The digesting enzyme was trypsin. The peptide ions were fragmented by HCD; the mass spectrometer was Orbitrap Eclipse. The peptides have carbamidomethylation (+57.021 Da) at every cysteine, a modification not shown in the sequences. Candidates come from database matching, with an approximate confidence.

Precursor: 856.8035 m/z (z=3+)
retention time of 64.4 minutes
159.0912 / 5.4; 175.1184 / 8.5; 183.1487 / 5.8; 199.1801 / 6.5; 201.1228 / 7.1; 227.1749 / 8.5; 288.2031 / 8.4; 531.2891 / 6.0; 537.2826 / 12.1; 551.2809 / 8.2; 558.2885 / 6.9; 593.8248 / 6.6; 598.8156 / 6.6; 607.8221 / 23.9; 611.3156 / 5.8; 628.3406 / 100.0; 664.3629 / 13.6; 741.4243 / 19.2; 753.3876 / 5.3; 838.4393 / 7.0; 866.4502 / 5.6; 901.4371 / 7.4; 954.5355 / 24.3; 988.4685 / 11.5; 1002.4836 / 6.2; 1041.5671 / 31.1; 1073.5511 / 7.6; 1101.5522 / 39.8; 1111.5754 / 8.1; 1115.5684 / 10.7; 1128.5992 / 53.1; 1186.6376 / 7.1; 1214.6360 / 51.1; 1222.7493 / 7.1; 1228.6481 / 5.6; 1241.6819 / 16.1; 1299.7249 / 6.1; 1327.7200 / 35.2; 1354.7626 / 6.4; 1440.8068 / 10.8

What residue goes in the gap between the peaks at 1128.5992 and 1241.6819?
They sit 113.0827 apart, and that matches leucine or isoleucine (L/I) (residue mass 113.0841).

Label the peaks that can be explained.
y_1 +R 175.1184, y_2 +L 288.2031, y_5 +GGE 531.2891, y_6 +P 628.3406, y_7 +L 741.4243, y_9 +VN 954.5355, y_10 +S 1041.5671, y_11 +S 1128.5992, y_12 +L 1241.6819, y_13 +L 1354.7626, b_8 901.4371, b_9 +S 988.4685, b_10 +I 1101.5522, b_10++ 551.2809, b_11 +L 1214.6360, b_11++ 607.8221, b_12 +L 1327.7200, b_12++ 664.3629, b_13 +L 1440.8068, y_6-NH3 611.3156, y_8-NH3 838.4393, y_11-NH3 1111.5754, b_11-H2O++ 598.8156, a_10 1073.5511, a_11 1186.6376, a_12 1299.7249, internal IL-CO 199.1801, internal SI 201.1228, internal IL 227.1749

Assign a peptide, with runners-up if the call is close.
VDTNSRLDSILLLSSVNLPGGELR
Probability: 99%
Competing matches: nothing close

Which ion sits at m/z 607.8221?
The signal at m/z 607.8221 corresponds to b_11++, namely the first 11 residues (VDTNSRLDSIL), charge 2+.

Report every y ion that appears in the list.
y1, y2, y5, y6, y7, y9, y10, y11, y12 and y13.

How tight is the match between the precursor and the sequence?
The calculated m/z comes out at 856.8046, for an error of -1.2 ppm.

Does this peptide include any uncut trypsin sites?
The sequence shows 1: after R6.